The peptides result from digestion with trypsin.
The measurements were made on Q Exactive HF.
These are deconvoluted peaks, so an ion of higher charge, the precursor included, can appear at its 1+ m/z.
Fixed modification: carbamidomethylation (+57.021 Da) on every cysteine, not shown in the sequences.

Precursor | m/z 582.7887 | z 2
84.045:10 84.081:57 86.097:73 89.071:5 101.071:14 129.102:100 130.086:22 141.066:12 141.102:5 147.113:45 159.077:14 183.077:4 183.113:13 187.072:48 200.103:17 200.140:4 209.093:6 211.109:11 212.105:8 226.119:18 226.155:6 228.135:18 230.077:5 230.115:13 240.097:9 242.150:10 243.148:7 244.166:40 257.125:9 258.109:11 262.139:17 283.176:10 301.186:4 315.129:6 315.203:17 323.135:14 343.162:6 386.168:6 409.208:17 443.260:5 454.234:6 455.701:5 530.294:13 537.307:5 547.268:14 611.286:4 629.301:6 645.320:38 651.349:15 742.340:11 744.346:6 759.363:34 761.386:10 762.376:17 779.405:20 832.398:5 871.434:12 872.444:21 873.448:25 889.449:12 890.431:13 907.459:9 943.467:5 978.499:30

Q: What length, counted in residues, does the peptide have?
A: Length: 10 residues.

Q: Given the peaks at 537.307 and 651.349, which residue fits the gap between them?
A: The gap comes to 114.042. The residue that fits is asparagine (N), residue mass 114.043.

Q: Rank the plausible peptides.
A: ADAQQNKFN[Deamidated]K, probability 0.90

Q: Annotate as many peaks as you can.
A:
ion	m/z
y_1	147.113
y_2	262.139
y_3	409.208
y_4	537.307
y_5	651.349
y_6	779.405
y_7	907.459
y_7^2+	454.234
y_8	978.499
y_9^2+	547.268
b_2	187.072
b_3	258.109
b_4	386.168
y_1-18	129.102
y_1-17	130.086
y_6-17	762.376
y_7-17	890.431
b_3-18	240.097
a_2	159.077
a_3	230.115
internal DAQ	315.129
imm Q-17	84.045
imm K-17	84.081
imm Q	101.071

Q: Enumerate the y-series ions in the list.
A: y1, y2, y3, y4, y5, y6, y7, y8 and y9.